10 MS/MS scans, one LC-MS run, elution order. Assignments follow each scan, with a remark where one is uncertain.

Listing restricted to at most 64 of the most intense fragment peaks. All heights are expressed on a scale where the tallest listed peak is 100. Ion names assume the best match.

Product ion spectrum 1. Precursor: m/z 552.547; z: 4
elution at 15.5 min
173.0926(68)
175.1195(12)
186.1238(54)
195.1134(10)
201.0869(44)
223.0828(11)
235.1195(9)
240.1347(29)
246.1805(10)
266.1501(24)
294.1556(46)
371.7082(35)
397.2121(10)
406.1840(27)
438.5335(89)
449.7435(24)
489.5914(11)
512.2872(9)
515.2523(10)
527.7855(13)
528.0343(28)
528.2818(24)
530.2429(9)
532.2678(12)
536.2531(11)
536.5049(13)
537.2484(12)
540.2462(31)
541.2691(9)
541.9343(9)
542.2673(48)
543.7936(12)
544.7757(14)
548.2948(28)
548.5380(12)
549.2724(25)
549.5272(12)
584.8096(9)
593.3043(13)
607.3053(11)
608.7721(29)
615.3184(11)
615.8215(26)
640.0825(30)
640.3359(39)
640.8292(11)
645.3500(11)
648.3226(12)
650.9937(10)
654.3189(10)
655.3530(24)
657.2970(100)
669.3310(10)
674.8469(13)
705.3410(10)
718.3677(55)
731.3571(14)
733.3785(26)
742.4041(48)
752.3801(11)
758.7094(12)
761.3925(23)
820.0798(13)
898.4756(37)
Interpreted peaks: y4 532.2678; y5 645.3500; y6 742.4041; y6++ 371.7082; y10++ 593.3043; b2 294.1556; b6++ 397.2121; b10++ 640.8292; b11++ 669.3310; b12++ 733.3785; y4-NH3 515.2523; b3-H2O++ 195.1134; precursor-NH3++++ 548.2948
First choice: VH[+57.0215]LEKETKEEGKPLQQEK, probability 40%
Precursor neutral mass: 2206.159 Da

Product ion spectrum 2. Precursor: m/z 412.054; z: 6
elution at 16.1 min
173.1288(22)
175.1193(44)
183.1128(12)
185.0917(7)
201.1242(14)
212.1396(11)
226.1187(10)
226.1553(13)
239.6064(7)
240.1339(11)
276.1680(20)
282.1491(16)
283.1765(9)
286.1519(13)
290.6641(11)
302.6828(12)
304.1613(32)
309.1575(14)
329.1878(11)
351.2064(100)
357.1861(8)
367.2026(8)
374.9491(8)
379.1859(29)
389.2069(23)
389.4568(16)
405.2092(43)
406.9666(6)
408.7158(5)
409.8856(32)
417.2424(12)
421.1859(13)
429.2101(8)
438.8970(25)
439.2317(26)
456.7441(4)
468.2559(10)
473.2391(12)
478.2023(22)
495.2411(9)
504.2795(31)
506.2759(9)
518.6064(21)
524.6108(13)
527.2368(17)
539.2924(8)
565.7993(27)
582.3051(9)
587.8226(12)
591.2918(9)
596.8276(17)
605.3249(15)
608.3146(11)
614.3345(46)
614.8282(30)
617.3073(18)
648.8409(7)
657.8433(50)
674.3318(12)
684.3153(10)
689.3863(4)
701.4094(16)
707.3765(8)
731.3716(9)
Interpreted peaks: y1 175.1193; y2 304.1613; y3 417.2424; y6 731.3716; y10++ 596.8276; b5 608.3146; y2-H2O 286.1519; y6-H2O++ 357.1861; y9-H2O++ 539.2924; y10-H2O++ 587.8226; b2-H2O 226.1187; b4-NH3 478.2023; b4-NH3++ 239.6064; b5-NH3 591.2918
First choice: KDHNIPQESPKPVKHQGELER with an M+1 precursor, probability 85%
PTMs: none | Bonds covered: 6 of 20 | From protein: Isoform 4 of Myosin-10 (MYH10, P35580-4) | Protein positions: 206-226 | Precursor neutral mass: 2466.280 Da (M+1 peak)

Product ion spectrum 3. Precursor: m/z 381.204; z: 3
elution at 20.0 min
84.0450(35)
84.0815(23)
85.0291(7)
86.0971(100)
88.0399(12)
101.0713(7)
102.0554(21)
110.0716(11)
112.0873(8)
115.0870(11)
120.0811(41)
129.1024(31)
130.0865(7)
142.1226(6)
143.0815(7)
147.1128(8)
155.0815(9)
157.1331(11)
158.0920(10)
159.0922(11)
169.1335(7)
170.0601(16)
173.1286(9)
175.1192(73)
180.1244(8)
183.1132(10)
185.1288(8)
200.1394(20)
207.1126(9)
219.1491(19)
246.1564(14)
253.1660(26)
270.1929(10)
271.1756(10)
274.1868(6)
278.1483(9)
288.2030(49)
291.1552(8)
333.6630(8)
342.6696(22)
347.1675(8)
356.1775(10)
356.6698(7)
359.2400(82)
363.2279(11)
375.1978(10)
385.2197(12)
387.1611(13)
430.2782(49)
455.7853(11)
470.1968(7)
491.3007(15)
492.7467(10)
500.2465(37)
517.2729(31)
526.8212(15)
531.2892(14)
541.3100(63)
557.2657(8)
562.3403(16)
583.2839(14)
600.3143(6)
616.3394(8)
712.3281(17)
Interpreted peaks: y1 175.1192; y2 288.2030; y3 359.2400; y3++ 180.1244; y4 430.2782; y5 541.3100; b2 270.1929; b3 385.2197; b4 500.2465; b6 712.3281; b6++ 356.6698; y1-NH3 158.0920; y2-NH3 271.1756; b2-NH3 253.1660; b5-H2O 583.2839; precursor-H2O+++ 375.1978; int. AA-CO 115.0870; int. AA 143.0815; int. AI-CO 157.1331; int. AI 185.1288; int. RDD 387.1611; immonium L/I 86.0971; immonium D 88.0399; immonium R-NH3 112.0873
First choice: LRDDTE[-18.0106]AAIR, probability 75% / LRDDT[-18.0106]EAAIR, probability 10%
Precursor neutral mass: 1140.590 Da

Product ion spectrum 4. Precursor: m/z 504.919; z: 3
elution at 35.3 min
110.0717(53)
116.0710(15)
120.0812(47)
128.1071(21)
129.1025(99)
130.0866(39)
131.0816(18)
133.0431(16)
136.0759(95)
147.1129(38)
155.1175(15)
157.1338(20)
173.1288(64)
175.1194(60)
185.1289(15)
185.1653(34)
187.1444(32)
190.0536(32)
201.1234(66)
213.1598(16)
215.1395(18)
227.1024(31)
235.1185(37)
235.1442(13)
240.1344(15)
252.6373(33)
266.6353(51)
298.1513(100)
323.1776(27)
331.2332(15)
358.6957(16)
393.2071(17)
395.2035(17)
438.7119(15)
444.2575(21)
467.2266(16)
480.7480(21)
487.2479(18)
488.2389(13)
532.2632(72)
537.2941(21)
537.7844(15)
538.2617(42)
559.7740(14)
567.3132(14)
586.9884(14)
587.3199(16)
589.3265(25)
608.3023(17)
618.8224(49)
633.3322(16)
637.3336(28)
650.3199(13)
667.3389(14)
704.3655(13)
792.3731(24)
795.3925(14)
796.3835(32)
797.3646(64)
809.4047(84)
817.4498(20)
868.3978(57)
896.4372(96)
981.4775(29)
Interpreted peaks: y1 175.1194; y3 467.2266; y4 538.2617; y5 637.3336; y6 797.3646; y7 868.3978; y8 981.4775; y9++ 559.7740; y10++ 608.3023; b2 298.1513; b3 395.2035; b4 532.2632; b4++ 266.6353; b5++ 323.1776; b6++ 358.6957; b7++ 438.7119; immonium H 110.0717; immonium C(cam) 133.0431; immonium Y 136.0759
First choice: [+26.0157]-RDPHLAC[+57.0215]VAYER, probability 80%
Precursor neutral mass: 1511.735 Da

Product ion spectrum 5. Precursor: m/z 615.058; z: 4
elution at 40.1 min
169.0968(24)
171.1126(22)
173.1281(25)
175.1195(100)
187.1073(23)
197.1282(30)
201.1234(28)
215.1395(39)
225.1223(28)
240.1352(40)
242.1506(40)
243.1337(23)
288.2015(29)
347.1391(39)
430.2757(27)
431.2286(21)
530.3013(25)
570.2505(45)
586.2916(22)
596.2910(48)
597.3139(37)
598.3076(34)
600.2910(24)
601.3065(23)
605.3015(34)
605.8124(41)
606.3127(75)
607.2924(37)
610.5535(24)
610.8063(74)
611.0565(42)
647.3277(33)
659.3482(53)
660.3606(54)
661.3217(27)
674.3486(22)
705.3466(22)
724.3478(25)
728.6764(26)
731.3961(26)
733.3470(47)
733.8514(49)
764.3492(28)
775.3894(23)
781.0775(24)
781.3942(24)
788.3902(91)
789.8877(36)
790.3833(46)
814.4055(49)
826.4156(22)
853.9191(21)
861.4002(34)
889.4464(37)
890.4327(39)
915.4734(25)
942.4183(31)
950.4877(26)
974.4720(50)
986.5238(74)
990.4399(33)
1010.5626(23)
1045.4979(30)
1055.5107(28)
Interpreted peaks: no assignments
First choice: unassigned
Precursor neutral mass: 2456.203 Da

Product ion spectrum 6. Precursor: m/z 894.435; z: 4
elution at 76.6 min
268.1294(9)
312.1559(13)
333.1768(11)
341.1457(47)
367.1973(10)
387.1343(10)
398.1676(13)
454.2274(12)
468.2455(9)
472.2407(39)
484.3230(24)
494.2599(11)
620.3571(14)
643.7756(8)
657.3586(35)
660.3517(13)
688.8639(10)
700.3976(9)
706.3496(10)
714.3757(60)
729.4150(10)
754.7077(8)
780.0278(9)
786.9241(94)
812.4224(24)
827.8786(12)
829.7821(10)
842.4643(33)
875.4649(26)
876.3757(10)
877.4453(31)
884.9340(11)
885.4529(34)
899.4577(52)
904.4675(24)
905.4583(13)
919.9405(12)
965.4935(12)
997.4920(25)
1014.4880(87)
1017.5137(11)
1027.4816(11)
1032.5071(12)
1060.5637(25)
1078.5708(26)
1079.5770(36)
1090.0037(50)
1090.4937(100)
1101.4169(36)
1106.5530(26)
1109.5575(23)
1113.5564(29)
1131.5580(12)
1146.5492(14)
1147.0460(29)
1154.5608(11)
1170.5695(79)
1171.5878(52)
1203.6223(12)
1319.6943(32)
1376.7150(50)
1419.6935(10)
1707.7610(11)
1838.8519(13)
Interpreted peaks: y3 333.1768; y6 657.3586; y7 714.3757; y9 899.4577; y10 1014.4880; y11 1113.5564; y12 1170.5695; b4 472.2407; b9 965.4935; b10 1078.5708; b13 1319.6943; b13++ 660.3517; b18 1838.8519; b18++ 919.9405; b22++ 1090.0037; b23++ 1146.5492; b4-H2O 454.2274; b7-NH3 706.3496; b10-H2O 1060.5637; int. DAGP 341.1457; int. PGPLE 494.2599; b23++ 13C 1147.0460
First choice: EDKVPGPLEIPSGM[+15.9949]EDAGPGADIIGVN[+0.9840]GQGPNLEGK, probability 85%
PTMs: oxidation on M14 and deamidation on N27 | Bonds covered: 14 of 35 | From protein: Nestin (NES, P48681) | Protein positions: 1510-1545 | Precursor neutral mass: 3573.711 Da

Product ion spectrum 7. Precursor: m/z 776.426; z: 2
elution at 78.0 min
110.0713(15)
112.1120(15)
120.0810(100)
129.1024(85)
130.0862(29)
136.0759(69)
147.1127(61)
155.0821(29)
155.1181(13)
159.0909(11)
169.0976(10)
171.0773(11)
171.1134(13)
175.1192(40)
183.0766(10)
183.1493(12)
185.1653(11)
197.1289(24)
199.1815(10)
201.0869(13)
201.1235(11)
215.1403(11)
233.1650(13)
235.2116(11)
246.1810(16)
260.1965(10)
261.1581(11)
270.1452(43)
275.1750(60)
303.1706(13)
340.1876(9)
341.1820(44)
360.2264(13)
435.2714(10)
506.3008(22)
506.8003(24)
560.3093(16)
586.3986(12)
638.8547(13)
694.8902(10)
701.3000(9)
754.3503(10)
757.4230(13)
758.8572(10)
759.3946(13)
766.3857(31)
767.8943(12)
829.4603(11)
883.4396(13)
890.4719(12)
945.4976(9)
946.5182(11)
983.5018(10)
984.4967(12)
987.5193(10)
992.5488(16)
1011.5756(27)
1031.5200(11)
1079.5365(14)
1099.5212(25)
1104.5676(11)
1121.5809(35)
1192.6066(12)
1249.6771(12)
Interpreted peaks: y1 147.1127; y2 246.1810; y3 360.2264; y5 586.3986; y8 992.5488; y9 1121.5809; y10 1249.6771; b2 303.1706; b4 560.3093; b8 1079.5365; b9 1192.6066; y1-H2O 129.1024; y1-NH3 130.0862; y9-NH3 1104.5676; a2 275.1750; immonium Y 136.0759
First choice: [+26.0157]-YLKEYQDLLNVK, probability 75%
Precursor neutral mass: 1550.837 Da

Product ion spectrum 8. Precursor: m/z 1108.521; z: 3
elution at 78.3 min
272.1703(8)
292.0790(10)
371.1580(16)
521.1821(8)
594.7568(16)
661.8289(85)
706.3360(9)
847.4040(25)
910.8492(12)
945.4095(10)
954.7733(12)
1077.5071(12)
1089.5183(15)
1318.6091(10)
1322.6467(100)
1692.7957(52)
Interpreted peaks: y12 1322.6467; y12++ 661.8289; y16 1692.7957; b2 292.0790; b4 521.1821; b8 945.4095; int. PDGT 371.1580
First choice: MC[+57.0215]TQPDLVNEAVTGLPDGTPPSSEYETLTAK with an M+2 precursor, probability 40% / MC[+57.0215]TQPDLVN[+0.9840]EAVTGLPDGTPPSSEYETLTAK with an M+1 precursor, probability 20%
Precursor neutral mass: 3322.541 Da (M+2 peak)

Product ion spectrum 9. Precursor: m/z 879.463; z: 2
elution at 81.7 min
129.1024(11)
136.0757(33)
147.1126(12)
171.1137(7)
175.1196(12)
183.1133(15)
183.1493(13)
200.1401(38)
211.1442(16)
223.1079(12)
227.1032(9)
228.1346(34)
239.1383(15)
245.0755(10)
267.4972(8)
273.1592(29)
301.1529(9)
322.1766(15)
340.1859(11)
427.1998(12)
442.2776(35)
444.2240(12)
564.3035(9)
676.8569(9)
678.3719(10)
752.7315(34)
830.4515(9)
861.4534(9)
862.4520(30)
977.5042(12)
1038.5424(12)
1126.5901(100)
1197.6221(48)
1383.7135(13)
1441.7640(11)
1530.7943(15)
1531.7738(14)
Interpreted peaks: y1 175.1196; y4 442.2776; y10 1126.5901; y11 1197.6221; y14 1530.7943; b2 228.1346; b4-H2O 444.2240; a2 200.1401; int. VA 171.1137; int. LP-CO 183.1493; int. LP 211.1442
First choice: QVFSVAPPFEVN[+0.9840]GLPR, probability 85%
PTMs: deamidation on N12 | Bonds covered: 5 of 15 | Precursor neutral mass: 1756.911 Da

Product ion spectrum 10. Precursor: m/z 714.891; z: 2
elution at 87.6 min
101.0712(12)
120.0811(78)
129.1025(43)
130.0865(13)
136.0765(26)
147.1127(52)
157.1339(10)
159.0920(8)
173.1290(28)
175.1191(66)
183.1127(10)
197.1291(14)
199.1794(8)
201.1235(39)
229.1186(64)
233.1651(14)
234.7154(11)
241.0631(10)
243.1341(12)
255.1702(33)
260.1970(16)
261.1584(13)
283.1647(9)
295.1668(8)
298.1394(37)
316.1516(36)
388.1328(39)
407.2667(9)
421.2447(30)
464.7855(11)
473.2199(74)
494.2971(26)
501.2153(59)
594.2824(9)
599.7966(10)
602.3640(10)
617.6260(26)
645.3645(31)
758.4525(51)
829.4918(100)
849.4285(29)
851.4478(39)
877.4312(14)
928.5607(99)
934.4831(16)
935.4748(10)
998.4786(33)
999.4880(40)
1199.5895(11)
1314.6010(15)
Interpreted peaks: y1 175.1191; y5 645.3645; y6 758.4525; y7 829.4918; y8 928.5607; y8++ 464.7855; b2 241.0631; b3 388.1328; b4 501.2153; a4 473.2199; immonium F 120.0811
First choice: C[+39.9949]PFIVALNKIDR, probability 75%
Precursor neutral mass: 1427.767 Da

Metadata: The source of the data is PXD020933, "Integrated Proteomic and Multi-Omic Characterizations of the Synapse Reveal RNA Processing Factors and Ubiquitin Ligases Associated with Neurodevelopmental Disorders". Species in the dataset: Homo sapiens and Mus musculus. Sample conditions: strain: hiPSC-derived induced neurons; material: induced neurons; time: 3 weeks; extract: postsynaptic density fraction. For digestion, trypsin was used. The peptide ions were fragmented by HCD; the mass spectrometer was Q Exactive.